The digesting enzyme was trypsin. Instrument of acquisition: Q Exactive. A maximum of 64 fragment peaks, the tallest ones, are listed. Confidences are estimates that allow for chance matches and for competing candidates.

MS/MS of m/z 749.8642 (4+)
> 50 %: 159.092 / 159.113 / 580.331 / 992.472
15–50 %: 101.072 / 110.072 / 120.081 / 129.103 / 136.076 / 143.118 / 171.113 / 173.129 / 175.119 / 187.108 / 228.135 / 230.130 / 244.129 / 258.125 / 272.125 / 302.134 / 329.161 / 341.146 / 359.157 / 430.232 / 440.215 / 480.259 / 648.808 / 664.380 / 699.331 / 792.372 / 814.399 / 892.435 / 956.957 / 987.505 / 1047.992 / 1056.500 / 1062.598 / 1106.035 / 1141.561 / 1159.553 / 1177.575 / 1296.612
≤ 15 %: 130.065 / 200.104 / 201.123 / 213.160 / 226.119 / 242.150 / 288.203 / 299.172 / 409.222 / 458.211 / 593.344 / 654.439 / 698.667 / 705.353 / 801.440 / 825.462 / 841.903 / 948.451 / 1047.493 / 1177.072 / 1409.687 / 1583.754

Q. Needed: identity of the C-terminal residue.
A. Residue: arginine (R).

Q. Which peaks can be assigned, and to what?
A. 101.072 = imm Q; 110.072 = imm H; 136.076 = imm Y; 143.118 = int(AV-CO); 159.092 = imm W; 159.113 = a2; 171.113 = int(AV); 173.129 = int(TV-CO); 175.119 = y1; 187.108 = b2; 200.104 = int(QA); 201.123 = int(TV); 228.135 = int(VQ); 230.130 = int(WA-CO); 242.150 = int(AAV); 258.125 = int(WA); 272.125 = int(VDG); 299.172 = int(AVQ); 302.134 = b3; 329.161 = int(WAA); 341.146 = b4-H2O; 359.157 = b4; 409.222 = y3; 440.215 = b5-H2O; 480.259 = y4; 593.344 = y5; 648.808 = y12++; 664.380 = y6; 705.353 = y13++; 792.372 = y14++; 801.440 = y7; 841.903 = y15++; 892.435 = y16++; 948.451 = y17-NH3++; 956.957 = y17++; 987.505 = y9; 992.472 = y18++; 1047.493 = y19-H2O++; 1047.992 = y19-NH3++; 1056.500 = y19++; 1106.035 = y20++; 1141.561 = y21++; 1159.553 = y11; 1177.072 = y22++; 1177.575 = y22++ isotope; 1296.612 = y12; 1409.687 = y13; 1583.754 = y14

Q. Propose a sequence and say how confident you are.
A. SVDGVWAAVQAETVC[Propionamide]LHGDGEHALAYAR [0.99]

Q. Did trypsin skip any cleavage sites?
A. No site was missed.

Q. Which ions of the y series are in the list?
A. y1, y3, y4, y5, y6, y7, y9, y11, y12, y13, y14, y15, y16, y17, y18, y19, y20, y21 and y22.

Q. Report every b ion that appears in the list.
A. b2, b3 and b4.

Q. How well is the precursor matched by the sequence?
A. With a calculated m/z of 749.8634, the error comes to +1.0 ppm.